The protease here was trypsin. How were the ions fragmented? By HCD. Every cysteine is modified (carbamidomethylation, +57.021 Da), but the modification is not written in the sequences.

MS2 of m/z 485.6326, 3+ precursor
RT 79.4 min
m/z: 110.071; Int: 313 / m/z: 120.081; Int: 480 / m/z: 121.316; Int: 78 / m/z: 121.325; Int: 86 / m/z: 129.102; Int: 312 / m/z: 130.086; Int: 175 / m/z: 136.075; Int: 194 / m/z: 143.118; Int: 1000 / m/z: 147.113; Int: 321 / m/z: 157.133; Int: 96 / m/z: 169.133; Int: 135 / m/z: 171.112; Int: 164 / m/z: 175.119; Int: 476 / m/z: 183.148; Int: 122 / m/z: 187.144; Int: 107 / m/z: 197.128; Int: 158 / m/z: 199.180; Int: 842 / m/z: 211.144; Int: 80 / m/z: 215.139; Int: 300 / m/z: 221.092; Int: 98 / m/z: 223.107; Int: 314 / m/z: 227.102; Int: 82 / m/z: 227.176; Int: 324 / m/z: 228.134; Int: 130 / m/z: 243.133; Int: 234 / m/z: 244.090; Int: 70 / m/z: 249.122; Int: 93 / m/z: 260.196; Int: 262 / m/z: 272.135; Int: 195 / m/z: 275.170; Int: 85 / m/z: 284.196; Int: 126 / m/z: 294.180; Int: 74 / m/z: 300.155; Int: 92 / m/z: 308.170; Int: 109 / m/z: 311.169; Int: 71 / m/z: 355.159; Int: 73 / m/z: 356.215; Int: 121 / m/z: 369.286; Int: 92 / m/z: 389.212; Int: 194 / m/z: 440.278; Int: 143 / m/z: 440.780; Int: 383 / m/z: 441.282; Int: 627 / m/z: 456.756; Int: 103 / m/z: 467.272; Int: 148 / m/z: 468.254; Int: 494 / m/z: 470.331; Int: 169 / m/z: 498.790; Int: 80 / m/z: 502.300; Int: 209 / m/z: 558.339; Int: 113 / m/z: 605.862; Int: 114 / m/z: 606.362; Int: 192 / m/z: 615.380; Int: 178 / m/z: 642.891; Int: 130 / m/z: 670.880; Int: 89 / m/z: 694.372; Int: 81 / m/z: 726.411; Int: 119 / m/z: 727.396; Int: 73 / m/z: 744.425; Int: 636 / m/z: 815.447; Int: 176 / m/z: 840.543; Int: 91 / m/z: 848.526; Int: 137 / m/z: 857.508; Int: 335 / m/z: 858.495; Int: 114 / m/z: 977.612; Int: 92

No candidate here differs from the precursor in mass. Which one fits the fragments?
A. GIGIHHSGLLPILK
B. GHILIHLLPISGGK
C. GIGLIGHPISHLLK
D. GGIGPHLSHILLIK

It's A: GIGIHHSGLLPILK.

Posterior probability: 99%
Fragment matches: immonium H = 110.071 | y1-H2O = 129.102 | y1-NH3 = 130.086 | a2 = 143.118 | y1 = 147.113 | b2 = 171.112 | y3++ = 187.144 | b3 = 228.134 | y2 = 260.196 | internal IGI = 284.196 | b6++ = 308.170 | y4 = 470.331 | y11-NH3++ = 605.862 | y12++ = 642.891 | y9 = 977.612
Probable second peptide in the scan: ILELLNQK (2+, m/z 485.80): b2 = 227.176 | y2 = 275.170 | b3 = 356.215 | y3 = 389.212 | y4 = 502.300 | y5 = 615.380 | y6 = 744.425 | y7 = 857.508